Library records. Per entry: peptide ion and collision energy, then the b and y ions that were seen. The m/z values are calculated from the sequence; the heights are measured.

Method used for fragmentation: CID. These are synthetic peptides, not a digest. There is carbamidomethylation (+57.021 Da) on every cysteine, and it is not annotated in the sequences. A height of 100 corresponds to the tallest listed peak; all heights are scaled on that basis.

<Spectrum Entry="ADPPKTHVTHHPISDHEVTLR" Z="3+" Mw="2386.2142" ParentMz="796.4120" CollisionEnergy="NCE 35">
<data>
<peak Mz="255.14" I="1" assignment="b5++"/>
<peak Mz="284.12" I="1" assignment="b3"/>
<peak Mz="288.20" I="1" assignment="y2"/>
<peak Mz="309.18" I="1" assignment="y5++"/>
<peak Mz="377.71" I="3" assignment="y6++"/>
<peak Mz="381.18" I="1" assignment="b4"/>
<peak Mz="389.25" I="3" assignment="y3"/>
<peak Mz="435.23" I="1" assignment="y7++"/>
<peak Mz="474.25" I="1" assignment="b9++"/>
<peak Mz="478.74" I="4" assignment="y8++"/>
<peak Mz="488.32" I="10" assignment="y4"/>
<peak Mz="509.27" I="16" assignment="b5"/>
<peak Mz="535.29" I="1" assignment="y9++"/>
<peak Mz="583.81" I="56" assignment="y10++"/>
<peak Mz="610.32" I="3" assignment="b6"/>
<peak Mz="611.31" I="14" assignment="b11++"/>
<peak Mz="617.36" I="3" assignment="y5"/>
<peak Mz="652.34" I="19" assignment="y11++"/>
<peak Mz="659.84" I="2" assignment="b12++"/>
<peak Mz="716.38" I="3" assignment="b13++"/>
<peak Mz="720.87" I="11" assignment="y12++"/>
<peak Mz="747.38" I="3" assignment="b7"/>
<peak Mz="754.42" I="42" assignment="y6"/>
<peak Mz="759.89" I="1" assignment="b14++"/>
<peak Mz="771.39" I="7" assignment="y13++"/>
<peak Mz="817.41" I="10" assignment="b15++"/>
<peak Mz="820.93" I="8" assignment="y14++"/>
<peak Mz="846.45" I="2" assignment="b8"/>
<peak Mz="869.45" I="5" assignment="y7"/>
<peak Mz="889.46" I="20" assignment="y15++"/>
<peak Mz="939.98" I="43" assignment="y16++"/>
<peak Mz="947.49" I="1" assignment="b9"/>
<peak Mz="950.46" I="4" assignment="b17++"/>
<peak Mz="956.48" I="23" assignment="y8"/>
<peak Mz="999.99" I="1" assignment="b18++"/>
<peak Mz="1004.03" I="16" assignment="y17++"/>
<peak Mz="1052.56" I="39" assignment="y18++"/>
<peak Mz="1069.56" I="8" assignment="y9"/>
<peak Mz="1084.55" I="5" assignment="b10"/>
<peak Mz="1101.08" I="12" assignment="y19++"/>
<peak Mz="1107.06" I="4" assignment="b20++"/>
<peak Mz="1158.60" I="1" assignment="y20++"/>
<peak Mz="1166.62" I="100" assignment="y10"/>
<peak Mz="1221.61" I="5" assignment="b11"/>
<peak Mz="1303.68" I="2" assignment="y11"/>
<peak Mz="1440.73" I="1" assignment="y12"/>
<peak Mz="1541.78" I="1" assignment="y13"/>
</data>
</Spectrum>

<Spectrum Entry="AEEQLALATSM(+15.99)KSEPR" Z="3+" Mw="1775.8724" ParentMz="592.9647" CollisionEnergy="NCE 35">
<data>
<peak Mz="175.12" I="1" assignment="y1"/>
<peak Mz="201.09" I="8" assignment="b2"/>
<peak Mz="201.11" I="8" assignment="y3++"/>
<peak Mz="272.17" I="6" assignment="y2"/>
<peak Mz="308.67" I="1" assignment="y5++"/>
<peak Mz="330.13" I="3" assignment="b3"/>
<peak Mz="382.19" I="1" assignment="y6++"/>
<peak Mz="401.21" I="2" assignment="y3"/>
<peak Mz="425.71" I="8" assignment="y7++"/>
<peak Mz="458.19" I="5" assignment="b4"/>
<peak Mz="476.23" I="10" assignment="y8++"/>
<peak Mz="488.25" I="3" assignment="y4"/>
<peak Mz="511.75" I="23" assignment="y9++"/>
<peak Mz="568.29" I="20" assignment="y10++"/>
<peak Mz="571.27" I="17" assignment="b5"/>
<peak Mz="603.81" I="33" assignment="y11++"/>
<peak Mz="616.34" I="1" assignment="y5"/>
<peak Mz="642.31" I="8" assignment="b6"/>
<peak Mz="660.35" I="23" assignment="y12++"/>
<peak Mz="688.84" I="1" assignment="b13++"/>
<peak Mz="724.38" I="27" assignment="y13++"/>
<peak Mz="753.36" I="2" assignment="b14++"/>
<peak Mz="755.39" I="4" assignment="b7"/>
<peak Mz="763.38" I="1" assignment="y6"/>
<peak Mz="788.90" I="100" assignment="y14++"/>
<peak Mz="801.89" I="4" assignment="b15++"/>
<peak Mz="826.43" I="4" assignment="b8"/>
<peak Mz="850.41" I="1" assignment="y7"/>
<peak Mz="853.42" I="3" assignment="y15++"/>
<peak Mz="927.48" I="2" assignment="b9"/>
<peak Mz="951.46" I="1" assignment="y8"/>
<peak Mz="1022.49" I="1" assignment="y9"/>
</data>
</Spectrum>

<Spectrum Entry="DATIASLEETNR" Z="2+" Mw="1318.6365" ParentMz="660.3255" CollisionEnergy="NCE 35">
<data>
<peak Mz="187.07" I="4" assignment="b2"/>
<peak Mz="288.12" I="17" assignment="b3"/>
<peak Mz="289.16" I="6" assignment="y2"/>
<peak Mz="381.19" I="11" assignment="y6++"/>
<peak Mz="390.21" I="20" assignment="y3"/>
<peak Mz="401.20" I="29" assignment="b4"/>
<peak Mz="460.23" I="18" assignment="y8++"/>
<peak Mz="472.24" I="45" assignment="b5"/>
<peak Mz="516.77" I="18" assignment="y9++"/>
<peak Mz="519.25" I="39" assignment="y4"/>
<peak Mz="559.27" I="36" assignment="b6"/>
<peak Mz="567.29" I="41" assignment="y10++"/>
<peak Mz="602.81" I="16" assignment="y11++"/>
<peak Mz="648.29" I="92" assignment="y5"/>
<peak Mz="672.36" I="12" assignment="b7"/>
<peak Mz="761.38" I="29" assignment="y6"/>
<peak Mz="801.40" I="34" assignment="b8"/>
<peak Mz="848.41" I="100" assignment="y7"/>
<peak Mz="919.45" I="74" assignment="y8"/>
<peak Mz="930.44" I="19" assignment="b9"/>
<peak Mz="1031.49" I="22" assignment="b10"/>
<peak Mz="1032.53" I="13" assignment="y9"/>
<peak Mz="1133.58" I="6" assignment="y10"/>
<peak Mz="1145.53" I="13" assignment="b11"/>
</data>
</Spectrum>

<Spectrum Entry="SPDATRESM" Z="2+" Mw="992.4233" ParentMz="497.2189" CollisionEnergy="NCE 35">
<data>
<peak Mz="150.06" I="8" assignment="y1"/>
<peak Mz="185.09" I="18" assignment="b2"/>
<peak Mz="237.09" I="13" assignment="y2"/>
<peak Mz="300.12" I="28" assignment="b3"/>
<peak Mz="312.14" I="1" assignment="y5++"/>
<peak Mz="314.66" I="1" assignment="b6++"/>
<peak Mz="347.66" I="1" assignment="y6++"/>
<peak Mz="366.13" I="2" assignment="y3"/>
<peak Mz="371.16" I="20" assignment="b4"/>
<peak Mz="379.18" I="7" assignment="b7++"/>
<peak Mz="405.18" I="9" assignment="y7++"/>
<peak Mz="422.69" I="31" assignment="b8++"/>
<peak Mz="453.70" I="100" assignment="y8++"/>
<peak Mz="472.20" I="7" assignment="b5"/>
<peak Mz="522.23" I="18" assignment="y4"/>
<peak Mz="623.28" I="59" assignment="y5"/>
<peak Mz="628.30" I="11" assignment="b6"/>
<peak Mz="694.32" I="39" assignment="y6"/>
<peak Mz="757.35" I="21" assignment="b7"/>
<peak Mz="809.35" I="55" assignment="y7"/>
<peak Mz="844.38" I="24" assignment="b8"/>
<peak Mz="906.40" I="1" assignment="y8"/>
</data>
</Spectrum>

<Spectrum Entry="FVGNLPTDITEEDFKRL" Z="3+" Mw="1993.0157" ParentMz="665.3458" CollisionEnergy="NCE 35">
<data>
<peak Mz="247.14" I="4" assignment="b2"/>
<peak Mz="282.19" I="1" assignment="y4++"/>
<peak Mz="288.20" I="1" assignment="y2"/>
<peak Mz="304.17" I="1" assignment="b3"/>
<peak Mz="404.22" I="1" assignment="y6++"/>
<peak Mz="416.30" I="1" assignment="y3"/>
<peak Mz="418.21" I="1" assignment="b4"/>
<peak Mz="519.27" I="1" assignment="y8++"/>
<peak Mz="531.29" I="3" assignment="b5"/>
<peak Mz="563.37" I="1" assignment="y4"/>
<peak Mz="575.81" I="1" assignment="y9++"/>
<peak Mz="628.35" I="1" assignment="b6"/>
<peak Mz="633.32" I="1" assignment="y10++"/>
<peak Mz="678.39" I="1" assignment="y5"/>
<peak Mz="683.85" I="1" assignment="y11++"/>
<peak Mz="729.39" I="1" assignment="b7"/>
<peak Mz="732.37" I="46" assignment="y12++"/>
<peak Mz="788.91" I="9" assignment="y13++"/>
<peak Mz="807.44" I="1" assignment="y6"/>
<peak Mz="844.42" I="1" assignment="b8"/>
<peak Mz="845.94" I="5" assignment="y14++"/>
<peak Mz="874.45" I="100" assignment="y15++"/>
<peak Mz="923.98" I="3" assignment="y16++"/>
<peak Mz="931.97" I="1" assignment="b16++"/>
<peak Mz="936.48" I="1" assignment="y7"/>
<peak Mz="957.50" I="1" assignment="b9"/>
<peak Mz="1037.53" I="1" assignment="y8"/>
<peak Mz="1058.55" I="1" assignment="b10"/>
<peak Mz="1150.61" I="1" assignment="y9"/>
<peak Mz="1187.59" I="1" assignment="b11"/>
<peak Mz="1265.64" I="1" assignment="y10"/>
<peak Mz="1316.64" I="1" assignment="b12"/>
<peak Mz="1366.68" I="1" assignment="y11"/>
<peak Mz="1431.66" I="1" assignment="b13"/>
<peak Mz="1463.74" I="1" assignment="y12"/>
</data>
</Spectrum>

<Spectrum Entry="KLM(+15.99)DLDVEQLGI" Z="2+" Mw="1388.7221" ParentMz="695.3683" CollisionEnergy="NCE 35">
<data>
<peak Mz="242.19" I="2" assignment="b2"/>
<peak Mz="302.21" I="8" assignment="y3"/>
<peak Mz="389.22" I="5" assignment="b3"/>
<peak Mz="416.22" I="2" assignment="b7++"/>
<peak Mz="430.27" I="6" assignment="y4"/>
<peak Mz="480.74" I="8" assignment="b8++"/>
<peak Mz="504.25" I="3" assignment="b4"/>
<peak Mz="544.77" I="39" assignment="b9++"/>
<peak Mz="559.31" I="18" assignment="y5"/>
<peak Mz="601.31" I="88" assignment="b10++"/>
<peak Mz="617.33" I="20" assignment="b5"/>
<peak Mz="629.82" I="100" assignment="b11++"/>
<peak Mz="658.38" I="9" assignment="y6"/>
<peak Mz="732.36" I="10" assignment="b6"/>
<peak Mz="773.40" I="8" assignment="y7"/>
<peak Mz="831.43" I="30" assignment="b7"/>
<peak Mz="886.49" I="2" assignment="y8"/>
<peak Mz="960.47" I="16" assignment="b8"/>
<peak Mz="1001.51" I="3" assignment="y9"/>
<peak Mz="1088.53" I="32" assignment="b9"/>
<peak Mz="1148.55" I="1" assignment="y10"/>
<peak Mz="1201.61" I="8" assignment="b10"/>
<peak Mz="1258.63" I="6" assignment="b11"/>
<peak Mz="1261.63" I="1" assignment="y11"/>
</data>
</Spectrum>

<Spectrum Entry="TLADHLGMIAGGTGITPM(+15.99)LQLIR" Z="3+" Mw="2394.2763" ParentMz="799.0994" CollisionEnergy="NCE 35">
<data>
<peak Mz="286.18" I="1" assignment="b3"/>
<peak Mz="288.20" I="4" assignment="y2"/>
<peak Mz="326.18" I="1" assignment="b6++"/>
<peak Mz="354.69" I="1" assignment="b7++"/>
<peak Mz="395.24" I="2" assignment="y6++"/>
<peak Mz="401.20" I="9" assignment="b4"/>
<peak Mz="401.29" I="9" assignment="y3"/>
<peak Mz="420.21" I="1" assignment="b8++"/>
<peak Mz="443.76" I="24" assignment="y7++"/>
<peak Mz="494.29" I="27" assignment="y8++"/>
<peak Mz="512.27" I="2" assignment="b10++"/>
<peak Mz="529.35" I="9" assignment="y4"/>
<peak Mz="538.26" I="3" assignment="b5"/>
<peak Mz="540.78" I="3" assignment="b11++"/>
<peak Mz="569.29" I="1" assignment="b12++"/>
<peak Mz="579.34" I="9" assignment="y10++"/>
<peak Mz="619.81" I="10" assignment="b13++"/>
<peak Mz="629.86" I="6" assignment="y11++"/>
<peak Mz="642.43" I="9" assignment="y5"/>
<peak Mz="648.32" I="24" assignment="b14++"/>
<peak Mz="651.35" I="5" assignment="b6"/>
<peak Mz="658.37" I="5" assignment="y12++"/>
<peak Mz="686.88" I="12" assignment="y13++"/>
<peak Mz="704.87" I="39" assignment="b15++"/>
<peak Mz="708.37" I="3" assignment="b7"/>
<peak Mz="722.40" I="8" assignment="y14++"/>
<peak Mz="755.39" I="74" assignment="b16++"/>
<peak Mz="778.95" I="13" assignment="y15++"/>
<peak Mz="839.41" I="4" assignment="b8"/>
<peak Mz="844.47" I="1" assignment="y16++"/>
<peak Mz="877.43" I="4" assignment="b18++"/>
<peak Mz="886.52" I="100" assignment="y7"/>
<peak Mz="929.52" I="3" assignment="y18++"/>
<peak Mz="933.98" I="9" assignment="b19++"/>
<peak Mz="952.49" I="9" assignment="b9"/>
<peak Mz="987.57" I="73" assignment="y8"/>
<peak Mz="998.01" I="11" assignment="b20++"/>
<peak Mz="998.05" I="11" assignment="y19++"/>
<peak Mz="1023.53" I="9" assignment="b10"/>
<peak Mz="1054.55" I="13" assignment="b21++"/>
<peak Mz="1055.56" I="8" assignment="y20++"/>
<peak Mz="1080.55" I="5" assignment="b11"/>
<peak Mz="1091.08" I="5" assignment="y21++"/>
<peak Mz="1100.65" I="18" assignment="y9"/>
<peak Mz="1111.09" I="21" assignment="b22++"/>
<peak Mz="1137.57" I="4" assignment="b12"/>
<peak Mz="1147.62" I="2" assignment="y22++"/>
<peak Mz="1157.67" I="11" assignment="y10"/>
<peak Mz="1238.62" I="6" assignment="b13"/>
<peak Mz="1258.72" I="3" assignment="y11"/>
<peak Mz="1295.64" I="6" assignment="b14"/>
<peak Mz="1315.74" I="1" assignment="y12"/>
<peak Mz="1372.76" I="1" assignment="y13"/>
<peak Mz="1408.73" I="6" assignment="b15"/>
<peak Mz="1443.80" I="1" assignment="y14"/>
<peak Mz="1509.77" I="6" assignment="b16"/>
</data>
</Spectrum>

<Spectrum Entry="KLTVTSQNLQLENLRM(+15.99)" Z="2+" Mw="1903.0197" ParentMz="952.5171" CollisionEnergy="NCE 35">
<data>
<peak Mz="322.15" I="9" assignment="y2"/>
<peak Mz="343.23" I="5" assignment="b3"/>
<peak Mz="435.24" I="9" assignment="y3"/>
<peak Mz="442.30" I="11" assignment="b4"/>
<peak Mz="543.35" I="9" assignment="b5"/>
<peak Mz="549.28" I="39" assignment="y4"/>
<peak Mz="557.32" I="1" assignment="b10++"/>
<peak Mz="630.38" I="5" assignment="b6"/>
<peak Mz="637.83" I="1" assignment="y10++"/>
<peak Mz="678.32" I="40" assignment="y5"/>
<peak Mz="678.38" I="40" assignment="b12++"/>
<peak Mz="681.35" I="3" assignment="y11++"/>
<peak Mz="731.87" I="3" assignment="y12++"/>
<peak Mz="735.40" I="1" assignment="b13++"/>
<peak Mz="758.44" I="16" assignment="b7"/>
<peak Mz="781.40" I="2" assignment="y13++"/>
<peak Mz="791.41" I="59" assignment="y6"/>
<peak Mz="831.93" I="6" assignment="y14++"/>
<peak Mz="869.99" I="100" assignment="b15++"/>
<peak Mz="872.48" I="24" assignment="b8"/>
<peak Mz="888.47" I="28" assignment="y15++"/>
<peak Mz="919.47" I="62" assignment="y7"/>
<peak Mz="985.57" I="30" assignment="b9"/>
<peak Mz="1032.55" I="35" assignment="y8"/>
<peak Mz="1113.63" I="38" assignment="b10"/>
<peak Mz="1146.59" I="47" assignment="y9"/>
<peak Mz="1226.71" I="35" assignment="b11"/>
<peak Mz="1274.65" I="23" assignment="y10"/>
<peak Mz="1355.75" I="40" assignment="b12"/>
<peak Mz="1361.68" I="53" assignment="y11"/>
<peak Mz="1462.73" I="51" assignment="y12"/>
<peak Mz="1469.80" I="9" assignment="b13"/>
<peak Mz="1561.80" I="12" assignment="y13"/>
<peak Mz="1582.88" I="14" assignment="b14"/>
<peak Mz="1662.85" I="12" assignment="y14"/>
<peak Mz="1738.98" I="2" assignment="b15"/>
<peak Mz="1775.93" I="3" assignment="y15"/>
</data>
</Spectrum>

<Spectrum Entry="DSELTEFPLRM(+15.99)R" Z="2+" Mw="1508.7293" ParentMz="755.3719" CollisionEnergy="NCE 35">
<data>
<peak Mz="322.15" I="1" assignment="y2"/>
<peak Mz="332.11" I="2" assignment="b3"/>
<peak Mz="418.23" I="8" assignment="y6++"/>
<peak Mz="445.19" I="2" assignment="b4"/>
<peak Mz="478.26" I="1" assignment="y3"/>
<peak Mz="533.28" I="1" assignment="y8++"/>
<peak Mz="546.24" I="2" assignment="b5"/>
<peak Mz="589.82" I="15" assignment="y9++"/>
<peak Mz="591.34" I="2" assignment="y4"/>
<peak Mz="654.34" I="3" assignment="y10++"/>
<peak Mz="675.28" I="4" assignment="b6"/>
<peak Mz="688.39" I="9" assignment="y5"/>
<peak Mz="697.86" I="100" assignment="y11++"/>
<peak Mz="822.35" I="2" assignment="b7"/>
<peak Mz="835.46" I="4" assignment="y6"/>
<peak Mz="919.40" I="1" assignment="b8"/>
<peak Mz="964.50" I="1" assignment="y7"/>
<peak Mz="1032.49" I="1" assignment="b9"/>
<peak Mz="1065.55" I="1" assignment="y8"/>
<peak Mz="1178.64" I="1" assignment="y9"/>
<peak Mz="1188.59" I="4" assignment="b10"/>
<peak Mz="1307.68" I="1" assignment="y10"/>
<peak Mz="1335.62" I="2" assignment="b11"/>
</data>
</Spectrum>

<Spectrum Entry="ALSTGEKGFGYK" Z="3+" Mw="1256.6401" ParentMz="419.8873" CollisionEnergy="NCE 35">
<data>
<peak Mz="147.11" I="1" assignment="y1"/>
<peak Mz="185.13" I="8" assignment="b2"/>
<peak Mz="257.64" I="1" assignment="y4++"/>
<peak Mz="272.16" I="1" assignment="b3"/>
<peak Mz="286.15" I="1" assignment="y5++"/>
<peak Mz="310.18" I="1" assignment="y2"/>
<peak Mz="344.19" I="1" assignment="b7++"/>
<peak Mz="350.19" I="1" assignment="y6++"/>
<peak Mz="367.20" I="1" assignment="y3"/>
<peak Mz="373.21" I="1" assignment="b4"/>
<peak Mz="430.23" I="1" assignment="b5"/>
<peak Mz="443.23" I="3" assignment="y8++"/>
<peak Mz="446.23" I="1" assignment="b9++"/>
<peak Mz="474.74" I="1" assignment="b10++"/>
<peak Mz="493.75" I="3" assignment="y9++"/>
<peak Mz="514.27" I="1" assignment="y4"/>
<peak Mz="537.27" I="100" assignment="y10++"/>
<peak Mz="556.27" I="1" assignment="b11++"/>
<peak Mz="559.27" I="1" assignment="b6"/>
<peak Mz="571.29" I="1" assignment="y5"/>
<peak Mz="593.81" I="5" assignment="y11++"/>
<peak Mz="687.37" I="1" assignment="b7"/>
<peak Mz="699.38" I="1" assignment="y6"/>
<peak Mz="744.39" I="1" assignment="b8"/>
<peak Mz="828.43" I="1" assignment="y7"/>
<peak Mz="885.45" I="1" assignment="y8"/>
<peak Mz="891.46" I="1" assignment="b9"/>
</data>
</Spectrum>